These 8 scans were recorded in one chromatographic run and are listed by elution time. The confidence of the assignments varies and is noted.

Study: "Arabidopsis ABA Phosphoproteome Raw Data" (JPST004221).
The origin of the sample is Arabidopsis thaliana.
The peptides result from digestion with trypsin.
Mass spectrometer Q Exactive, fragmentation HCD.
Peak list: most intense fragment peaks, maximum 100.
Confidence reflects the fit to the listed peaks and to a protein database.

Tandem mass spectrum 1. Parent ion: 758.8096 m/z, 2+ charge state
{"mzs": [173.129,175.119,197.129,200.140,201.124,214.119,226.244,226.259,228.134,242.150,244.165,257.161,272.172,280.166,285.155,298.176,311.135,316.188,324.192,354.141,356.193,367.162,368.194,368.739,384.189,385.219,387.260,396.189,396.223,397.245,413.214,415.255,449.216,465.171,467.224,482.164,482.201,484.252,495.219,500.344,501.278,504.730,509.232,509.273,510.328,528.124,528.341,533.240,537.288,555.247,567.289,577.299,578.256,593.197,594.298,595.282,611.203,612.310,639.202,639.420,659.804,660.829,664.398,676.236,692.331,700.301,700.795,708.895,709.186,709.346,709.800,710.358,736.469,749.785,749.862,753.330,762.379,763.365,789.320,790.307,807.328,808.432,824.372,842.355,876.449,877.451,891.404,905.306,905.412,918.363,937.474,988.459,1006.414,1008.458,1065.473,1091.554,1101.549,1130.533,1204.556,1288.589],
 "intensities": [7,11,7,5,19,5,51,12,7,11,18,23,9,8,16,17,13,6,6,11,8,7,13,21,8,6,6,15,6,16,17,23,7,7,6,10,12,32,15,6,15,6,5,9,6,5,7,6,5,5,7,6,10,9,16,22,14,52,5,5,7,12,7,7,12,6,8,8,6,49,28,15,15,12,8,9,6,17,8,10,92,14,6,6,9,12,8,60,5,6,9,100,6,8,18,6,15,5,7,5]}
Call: GGGLQAQPVES[Phospho]NS[Phospho]L
Estimated confidence: high, 99%
Calculated mass: 1515.6008 Da; Explained intensity: 34%; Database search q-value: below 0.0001; Precursor neutral mass: 1515.605 Da; Order not fixed by the main ion series: G1-L4, P8-V9, S11-L14
Interpreted peaks: y5 = 709.186 | y7 = 905.306 | b4 = 285.155 | b5 = 413.214 | b6 = 484.252 | b7 = 612.310 | b9 = 808.432 | b10 = 937.474 | y2-H3PO4 = 201.124 | y4-H3PO4 = 482.164 | y5-H3PO4 = 611.203 | y7-H3PO4 = 807.328 | b5-NH3 = 396.189 | b6-NH3 = 467.224 | b7-H2O = 594.298 | b7-NH3 = 595.282 | b8-NH3 = 692.331 | a4 = 257.161 | a5 = 385.219 | int(GGL) = 228.134 | int(GGLQ) = 356.193 | int(AQPV) = 396.223

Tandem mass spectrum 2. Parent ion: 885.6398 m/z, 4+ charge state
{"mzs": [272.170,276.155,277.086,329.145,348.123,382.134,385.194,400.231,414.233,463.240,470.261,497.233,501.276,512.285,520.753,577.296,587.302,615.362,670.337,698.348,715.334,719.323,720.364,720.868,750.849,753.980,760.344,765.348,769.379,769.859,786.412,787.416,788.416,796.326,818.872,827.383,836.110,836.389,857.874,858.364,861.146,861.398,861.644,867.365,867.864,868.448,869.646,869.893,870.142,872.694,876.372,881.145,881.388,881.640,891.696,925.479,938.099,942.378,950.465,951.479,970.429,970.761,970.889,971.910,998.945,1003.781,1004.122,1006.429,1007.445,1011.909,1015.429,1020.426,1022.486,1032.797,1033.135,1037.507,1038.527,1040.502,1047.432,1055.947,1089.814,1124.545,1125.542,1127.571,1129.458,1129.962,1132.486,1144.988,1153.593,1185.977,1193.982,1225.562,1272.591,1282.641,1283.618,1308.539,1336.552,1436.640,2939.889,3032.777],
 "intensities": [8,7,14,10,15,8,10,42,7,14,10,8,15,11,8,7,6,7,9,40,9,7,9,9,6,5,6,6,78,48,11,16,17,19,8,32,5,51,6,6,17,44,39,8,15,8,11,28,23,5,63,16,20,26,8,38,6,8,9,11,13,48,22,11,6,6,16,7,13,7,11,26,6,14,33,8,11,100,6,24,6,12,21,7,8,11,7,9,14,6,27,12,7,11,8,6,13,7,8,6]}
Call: LSKEET[Phospho]DEENQKEENGVAM[Oxidation]EIDGVAGEHVEK
Estimated confidence: fairly high, 85%
Competing matches: LS[Phospho]KEETDEENQKEENGVAM[Oxidation]EIDGVAGEHVEK (very low, 15%)
Too few site-determining ions to place the modification firmly.
Calculated mass: 3538.5294 Da; Explained intensity: 46%; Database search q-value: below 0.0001; Precursor neutral mass: 3538.530 Da; Order not fixed by the main ion series: L1-E5, T6-N15, G26-E27, H28-V29, E30-K31
Interpreted peaks, taking the likeliest candidate: y2 = 276.155 | y4 = 512.285 | y6 = 698.348 | y7 = 769.379 | y7 2+ = 385.194 | y8 = 868.448 | y9 = 925.479 | y9 2+ = 463.240 | y10 = 1040.502 | y10 2+ = 520.753 | y11 = 1153.593 | y11 2+ = 577.296 | y12 = 1282.641 | y13 2+ = 715.334 | y14 2+ = 750.849 | b5 = 587.302 | b15 2+ = 942.378 | b16 2+ = 970.889 | b17 2+ = 1020.426 | b18 2+ = 1055.947 | b19 2+ = 1129.458 | b20 2+ = 1193.982 | b20 3+ = 796.326 | b23 2+ = 1336.552 | y10-H2O = 1022.486 | b6-H3PO4 = 670.337 | b17-NH3 2+ = 1011.909 | b18-NH3 2+ = 1047.432 | b20-H3PO4 2+ = 1144.988 | precursor-H3PO4 4+ = 861.146 | precursor-H2O 4+ = 881.145 | precursor-NH3 4+ = 881.388 | int(AM[Oxidation]E) = 348.123 | precursor-H3PO4 4+ iso1 = 861.398 | precursor-H3PO4 4+ iso2 = 861.644 | precursor-NH3 4+ iso1 = 881.640 | b19 2+ iso1 = 1129.962

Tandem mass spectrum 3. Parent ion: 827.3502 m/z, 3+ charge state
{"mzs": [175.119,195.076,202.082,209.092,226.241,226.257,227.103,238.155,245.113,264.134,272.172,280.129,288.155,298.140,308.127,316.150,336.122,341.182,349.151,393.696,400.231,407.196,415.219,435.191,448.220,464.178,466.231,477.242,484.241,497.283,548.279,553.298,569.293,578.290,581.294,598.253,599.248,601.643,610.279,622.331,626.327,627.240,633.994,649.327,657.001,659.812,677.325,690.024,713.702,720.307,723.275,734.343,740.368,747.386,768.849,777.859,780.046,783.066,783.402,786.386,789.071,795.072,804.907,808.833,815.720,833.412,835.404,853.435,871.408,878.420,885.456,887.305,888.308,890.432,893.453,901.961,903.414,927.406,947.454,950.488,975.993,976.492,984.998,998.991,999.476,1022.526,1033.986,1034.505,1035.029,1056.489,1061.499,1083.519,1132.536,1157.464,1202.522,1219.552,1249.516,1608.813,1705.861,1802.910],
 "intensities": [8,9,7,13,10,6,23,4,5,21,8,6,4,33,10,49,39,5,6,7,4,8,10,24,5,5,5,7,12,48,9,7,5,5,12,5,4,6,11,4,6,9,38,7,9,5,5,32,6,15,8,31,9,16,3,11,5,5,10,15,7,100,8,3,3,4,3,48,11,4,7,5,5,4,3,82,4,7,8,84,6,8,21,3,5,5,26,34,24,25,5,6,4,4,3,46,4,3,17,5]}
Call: SNFDYPQSES[Phospho]LANGGVGEAGGTSR
Estimated confidence: low, 60%
Competing matches: SNFDYPQS[Phospho]ESLANGGVGEAGGTSR (very low, 30%)
Too few site-determining ions to place the modification firmly.
Precursor neutral mass: 2479.029 Da
Interpreted peaks, taking the likeliest candidate: y1 = 175.119 | y5 = 477.242 | y6 = 548.279 | y7 = 677.325 | y8 = 734.343 | y9 = 833.412 | y10 = 890.432 | y11 = 947.454 | y12 = 1061.499 | y13 = 1132.536 | y19 2+ = 927.406 | b2 = 202.082 | b3 = 349.151 | b4 = 464.178 | b5 = 627.240 | y19-H3PO4 2+ = 878.420 | a5 = 599.248

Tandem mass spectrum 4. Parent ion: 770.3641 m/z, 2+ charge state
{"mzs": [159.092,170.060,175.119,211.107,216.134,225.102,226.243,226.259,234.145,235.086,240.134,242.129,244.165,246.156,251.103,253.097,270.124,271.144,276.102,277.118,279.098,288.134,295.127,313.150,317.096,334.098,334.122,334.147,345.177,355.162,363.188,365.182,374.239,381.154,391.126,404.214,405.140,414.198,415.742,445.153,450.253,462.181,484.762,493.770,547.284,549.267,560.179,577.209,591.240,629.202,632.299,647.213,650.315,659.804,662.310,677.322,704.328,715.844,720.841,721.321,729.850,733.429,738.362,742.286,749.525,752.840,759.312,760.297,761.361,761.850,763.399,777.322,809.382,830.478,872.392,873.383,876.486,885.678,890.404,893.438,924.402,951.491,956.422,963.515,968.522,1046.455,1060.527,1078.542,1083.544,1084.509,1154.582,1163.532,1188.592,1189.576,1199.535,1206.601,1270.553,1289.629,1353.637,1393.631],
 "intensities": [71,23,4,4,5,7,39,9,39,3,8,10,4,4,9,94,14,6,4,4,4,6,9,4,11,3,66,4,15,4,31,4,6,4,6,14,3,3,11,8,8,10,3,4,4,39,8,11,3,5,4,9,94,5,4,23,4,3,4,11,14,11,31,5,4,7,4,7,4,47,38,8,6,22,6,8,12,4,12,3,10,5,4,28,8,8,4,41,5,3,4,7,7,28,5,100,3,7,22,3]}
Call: WM[Oxidation]QDSLITWESK
Estimated confidence: high, 99%
Calculated mass: 1538.7075 Da; Explained intensity: 63%; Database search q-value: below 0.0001; Precursor neutral mass: 1538.714 Da; Order not fixed by the main ion series: S11-K12
Interpreted peaks: y2 = 234.145 | y3 = 363.188 | y4 = 549.267 | y5 = 650.315 | y6 = 763.399 | y7 = 876.486 | y8 = 963.515 | y9 = 1078.542 | y10 = 1206.601 | y11 = 1353.637 | y11 2+ = 677.322 | b2 = 334.122 | b3 = 462.181 | b4 = 577.209 | b6 = 777.322 | b7 = 890.404 | y2-H2O = 216.134 | y3-H2O = 345.177 | y5-H2O = 632.299 | y9-H2O = 1060.527 | y10-H2O = 1188.592 | y10-NH3 = 1189.576 | y11-CH4SO = 1289.629 | b2-CH4SO = 270.124 | b3-NH3 = 445.153 | b4-NH3 = 560.179 | b5-NH3 = 647.213 | b6-H2O = 759.312 | b6-NH3 = 760.297 | b7-H2O = 872.392 | b7-NH3 = 873.383 | precursor-CH4SO 2+ = 738.362 | precursor-H2O 2+ = 761.361 | precursor-NH3 2+ = 761.850 | int(M[Oxidation]Q) = 276.102 | int(TW) = 288.134 | int(M[Oxidation]QD) = 391.126 | imm. W = 159.092

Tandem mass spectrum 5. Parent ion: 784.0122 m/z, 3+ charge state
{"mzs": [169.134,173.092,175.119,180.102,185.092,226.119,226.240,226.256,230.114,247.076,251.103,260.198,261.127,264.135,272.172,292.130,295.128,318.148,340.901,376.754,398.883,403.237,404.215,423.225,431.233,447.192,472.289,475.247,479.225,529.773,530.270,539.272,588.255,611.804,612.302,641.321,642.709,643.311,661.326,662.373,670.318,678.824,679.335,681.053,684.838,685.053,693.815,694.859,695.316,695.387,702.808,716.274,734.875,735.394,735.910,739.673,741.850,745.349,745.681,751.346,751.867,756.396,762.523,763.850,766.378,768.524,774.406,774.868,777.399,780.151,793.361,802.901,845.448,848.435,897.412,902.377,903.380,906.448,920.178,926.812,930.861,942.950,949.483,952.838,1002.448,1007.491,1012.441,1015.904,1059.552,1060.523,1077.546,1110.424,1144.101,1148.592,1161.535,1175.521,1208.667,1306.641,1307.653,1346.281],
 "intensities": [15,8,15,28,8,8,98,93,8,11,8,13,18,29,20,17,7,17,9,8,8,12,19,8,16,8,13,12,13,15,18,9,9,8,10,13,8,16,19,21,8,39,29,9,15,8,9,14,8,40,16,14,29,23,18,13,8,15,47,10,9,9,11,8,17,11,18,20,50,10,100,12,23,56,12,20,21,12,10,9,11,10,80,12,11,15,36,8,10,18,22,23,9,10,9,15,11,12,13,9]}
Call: S[Phospho]PPTNSLSMDYQTADSESVLK
Estimated confidence: low, 60%
Competing matches: SPPTNS[Phospho]LSMDYQTADSESVLK (very low, 20%); SPPTNSLS[Phospho]MDYQTADSESVLK (very low, 10%); SPPT[Phospho]NSLSMDYQTADSESVLK (very low, 5%)
Too few site-determining ions to place the modification firmly.
Precursor neutral mass: 2349.015 Da
Interpreted peaks, taking the likeliest candidate: y2 = 260.198 | y6 = 662.373 | y7 = 777.399 | y8 = 848.435 | y9 = 949.483 | y9 2+ = 475.247 | y10 = 1077.546 | y10 2+ = 539.272 | b10 = 1110.424 | y10-NH3 = 1060.523 | y10-H2O 2+ = 530.270 | y11-H2O 2+ = 611.804 | y11-NH3 2+ = 612.302 | b3-H3PO4 = 264.135 | b5-H3PO4 = 479.225 | b7-H3PO4 = 679.335 | b8-H3PO4 = 766.378 | b9-H3PO4 = 897.412 | b10-H3PO4 = 1012.441 | b11-H3PO4 = 1175.521 | precursor-H3PO4 3+ = 751.346 | int(LSMD) = 447.192

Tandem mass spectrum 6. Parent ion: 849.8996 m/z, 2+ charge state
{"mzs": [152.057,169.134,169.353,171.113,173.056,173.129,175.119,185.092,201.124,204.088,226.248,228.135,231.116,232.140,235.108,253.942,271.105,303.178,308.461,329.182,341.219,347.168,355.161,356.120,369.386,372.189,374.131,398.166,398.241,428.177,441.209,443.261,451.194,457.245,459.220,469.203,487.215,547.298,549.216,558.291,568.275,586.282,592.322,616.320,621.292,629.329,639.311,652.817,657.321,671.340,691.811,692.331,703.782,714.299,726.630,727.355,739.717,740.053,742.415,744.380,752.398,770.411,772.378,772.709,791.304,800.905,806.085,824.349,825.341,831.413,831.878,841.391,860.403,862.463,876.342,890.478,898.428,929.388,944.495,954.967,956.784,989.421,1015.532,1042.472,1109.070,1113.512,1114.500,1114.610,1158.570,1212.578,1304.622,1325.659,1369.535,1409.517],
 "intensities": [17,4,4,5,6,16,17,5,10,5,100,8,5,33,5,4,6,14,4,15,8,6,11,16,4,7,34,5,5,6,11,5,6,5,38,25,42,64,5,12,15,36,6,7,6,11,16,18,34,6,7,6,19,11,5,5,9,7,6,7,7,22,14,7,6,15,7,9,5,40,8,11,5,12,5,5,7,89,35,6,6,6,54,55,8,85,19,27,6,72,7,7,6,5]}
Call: DGSGGIVALSQS[Phospho]PFAGR
Estimated confidence: high, 99%
Calculated mass: 1697.7774 Da; Explained intensity: 68%; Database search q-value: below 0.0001; Precursor neutral mass: 1697.785 Da; Order not fixed by the main ion series: D1-G2, S3-G5, S10-Q11, P13-F14
Interpreted peaks: y1 = 175.119 | y2 = 232.140 | y3 = 303.178 | y5 = 547.298 | y6 = 714.299 | y8 = 929.388 | y9 = 1042.472 | y10 = 1113.512 | y11 = 1212.578 | y12 = 1325.659 | b2 = 173.056 | b5 = 374.131 | b6 = 487.215 | b7 = 586.282 | b8 = 657.321 | b9 = 770.411 | y6-H3PO4 = 616.320 | y7-H3PO4 = 744.380 | y7-H2O = 824.349 | y8-H3PO4 = 831.413 | y9-H3PO4 = 944.495 | y10-H3PO4 = 1015.532 | y11-H3PO4 = 1114.610 | b5-H2O = 356.120 | b6-H2O = 469.203 | b7-H2O = 568.275 | b8-H2O = 639.311 | b9-H2O = 752.398 | a6 = 459.220 | a7 = 558.291 | a8 = 629.329 | precursor-H3PO4 2+ = 800.905 | precursor-NH3 2+ = 841.391 | int(GI) = 171.113 | int(LS-CO) = 173.129 | int(LS) = 201.124 | int(GGI) = 228.135 | int(LSQ) = 329.182 | int(GIVA) = 341.219

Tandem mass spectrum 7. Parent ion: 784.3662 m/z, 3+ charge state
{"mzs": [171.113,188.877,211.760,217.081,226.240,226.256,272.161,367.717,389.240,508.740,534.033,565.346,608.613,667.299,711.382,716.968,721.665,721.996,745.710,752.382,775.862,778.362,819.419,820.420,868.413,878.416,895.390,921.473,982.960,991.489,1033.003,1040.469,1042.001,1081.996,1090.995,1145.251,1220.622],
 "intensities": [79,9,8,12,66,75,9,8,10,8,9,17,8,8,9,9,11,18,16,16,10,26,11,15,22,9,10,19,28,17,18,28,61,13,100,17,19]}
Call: AVTDTES[Phospho]PHLGEITC[Carbamidomethyl]GTLLEK
Estimated confidence: fairly high, 85%
Competing matches: another sequence or form (very low, 15%)
Calculated mass: 2350.0764 Da; Explained intensity: 53%; Precursor neutral mass: 2350.077 Da; Order not fixed by the main ion series: A1-V2, T5-L10, G11-I13, C15-L18, L19-K21
Interpreted peaks: y3 = 389.240 | y7 = 820.420 | y8 = 921.473 | y11 = 1220.622 | y17 2+ = 982.960 | y18 2+ = 1040.469 | y19 2+ = 1090.995 | b2 = 171.113 | b3 = 272.161 | y18-H3PO4 2+ = 991.489 | y19-H3PO4 2+ = 1042.001 | y19-H2O 2+ = 1081.996 | precursor-H2O 3+ = 778.362 | int(TD) = 217.081

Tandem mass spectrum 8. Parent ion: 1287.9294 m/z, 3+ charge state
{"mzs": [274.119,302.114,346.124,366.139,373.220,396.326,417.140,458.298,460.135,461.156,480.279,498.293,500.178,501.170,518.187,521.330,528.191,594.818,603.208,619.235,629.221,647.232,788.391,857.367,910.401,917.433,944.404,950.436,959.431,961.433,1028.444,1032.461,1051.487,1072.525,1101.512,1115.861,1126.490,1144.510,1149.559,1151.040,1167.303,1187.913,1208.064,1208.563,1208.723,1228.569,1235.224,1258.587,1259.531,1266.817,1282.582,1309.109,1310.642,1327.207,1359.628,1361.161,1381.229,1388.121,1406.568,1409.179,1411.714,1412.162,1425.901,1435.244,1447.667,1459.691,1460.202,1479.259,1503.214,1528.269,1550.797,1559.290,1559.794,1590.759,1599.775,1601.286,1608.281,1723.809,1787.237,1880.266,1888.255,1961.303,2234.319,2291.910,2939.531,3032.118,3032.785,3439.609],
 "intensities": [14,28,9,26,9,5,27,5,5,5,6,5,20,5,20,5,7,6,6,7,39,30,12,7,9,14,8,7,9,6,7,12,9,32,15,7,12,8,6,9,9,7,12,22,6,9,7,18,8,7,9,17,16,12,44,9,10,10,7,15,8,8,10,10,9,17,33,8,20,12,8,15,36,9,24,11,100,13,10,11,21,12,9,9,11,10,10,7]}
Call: DWDTEPLSTVTTTNVTNSESSSAQLSSLQNKS[Phospho]PTR
Estimated confidence: fairly high, 85%
Competing matches: another sequence or form (very low, 15%)
Calculated mass: 3860.7589 Da; Explained intensity: 57%; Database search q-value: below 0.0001; Precursor neutral mass: 3860.766 Da; Order not fixed by the main ion series: D1-W2, P6-L7, T16-S18, E19-Q24, L25-L28, Q29-S32, P33-R35
Interpreted peaks: y3 = 373.220 | y7 = 910.401 | y11 = 1310.642 | y17 2+ = 950.436 | y20 2+ = 1101.512 | y21 2+ = 1151.040 | y22 2+ = 1208.064 | y23 2+ = 1258.587 | y24 2+ = 1309.109 | y25 2+ = 1359.628 | y26 2+ = 1409.179 | y27 2+ = 1459.691 | y28 2+ = 1503.214 | y30 2+ = 1608.281 | b2 = 302.114 | b3 = 417.140 | b4 = 518.187 | b5 = 647.232 | b7 = 857.367 | b8 = 944.404 | b10 = 1144.510 | b13 = 1447.667 | y30-H3PO4 2+ = 1559.290 | y30-NH3 2+ = 1599.775 | b4-H2O = 500.178 | b5-H2O = 629.221 | b10-H2O = 1126.490 | a2 = 274.119 | a5 = 619.235 | int(DTE) = 346.124 | int(PLSTV) = 498.293 | y22 2+ iso1 = 1208.563 | y27 2+ iso1 = 1460.202 | y30-H3PO4 2+ iso1 = 1559.794